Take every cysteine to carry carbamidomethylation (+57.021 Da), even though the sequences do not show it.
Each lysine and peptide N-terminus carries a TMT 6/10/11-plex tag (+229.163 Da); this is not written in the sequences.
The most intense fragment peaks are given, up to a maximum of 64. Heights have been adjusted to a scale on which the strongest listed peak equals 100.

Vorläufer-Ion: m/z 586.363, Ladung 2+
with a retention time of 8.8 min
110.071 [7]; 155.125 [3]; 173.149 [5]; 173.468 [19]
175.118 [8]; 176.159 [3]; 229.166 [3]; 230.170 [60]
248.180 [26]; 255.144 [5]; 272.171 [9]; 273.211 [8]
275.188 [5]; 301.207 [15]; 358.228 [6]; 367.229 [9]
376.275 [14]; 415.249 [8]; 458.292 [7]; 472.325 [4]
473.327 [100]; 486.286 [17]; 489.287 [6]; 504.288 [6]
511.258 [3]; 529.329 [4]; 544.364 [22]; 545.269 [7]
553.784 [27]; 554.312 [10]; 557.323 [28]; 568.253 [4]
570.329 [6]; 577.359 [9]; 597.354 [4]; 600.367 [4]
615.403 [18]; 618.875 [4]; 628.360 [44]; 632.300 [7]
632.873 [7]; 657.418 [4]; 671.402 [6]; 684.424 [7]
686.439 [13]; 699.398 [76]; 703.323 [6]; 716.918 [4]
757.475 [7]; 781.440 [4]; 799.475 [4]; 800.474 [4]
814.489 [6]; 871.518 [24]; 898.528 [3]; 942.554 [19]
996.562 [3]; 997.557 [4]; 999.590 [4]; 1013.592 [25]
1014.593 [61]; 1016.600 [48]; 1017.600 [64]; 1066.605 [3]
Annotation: 376.275 y1 +K, 473.327 y2 +P, 544.364 y3 +A, 615.403 y4 +A, 686.439 y5 +A, 757.475 y6 +A, 814.489 y7 +G, 871.518 y8 +G, 301.207 b1 +A, 358.228 b2 +G, 415.249 b3 +G, 486.286 b4 +A, 557.323 b5 +A, 628.360 b6 +A, 699.398 b7 +A, 273.211 a1, 458.292 a4, 529.329 a5, 600.367 a6, 671.402 a7, 577.359 precursor-18^2, 230.170 whole tag
First choice: AGGAAAAPK (firm, 99%)
Chemical formula: C46[13C]8H92N12[15N]2O14; Share of listed intensity explained: 52%; Bond coverage: 8 of 8; Protein: GYF domain-containing protein (CTHT_0064880, G0SG34); Residues: 1256-1264; Taxon: Chaetomium thermophilum; Measured neutral mass: 1170.711 Da; Residues whose order the peaks leave open: none

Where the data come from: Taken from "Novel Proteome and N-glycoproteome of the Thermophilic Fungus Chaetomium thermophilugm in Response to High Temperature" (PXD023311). The sample comes from Thermochaetoides thermophila. Recorded for this sample: strain: CGMCC 3.17990; material: mycelium; medium: CCM medium; time: 3 days growth; temperature: 30, 50 and 55 °C mixed in one TMT set; fraction: 9. Cleavage enzyme: trypsin. MS instrument: Q Exactive Plus | fragmentation: HCD.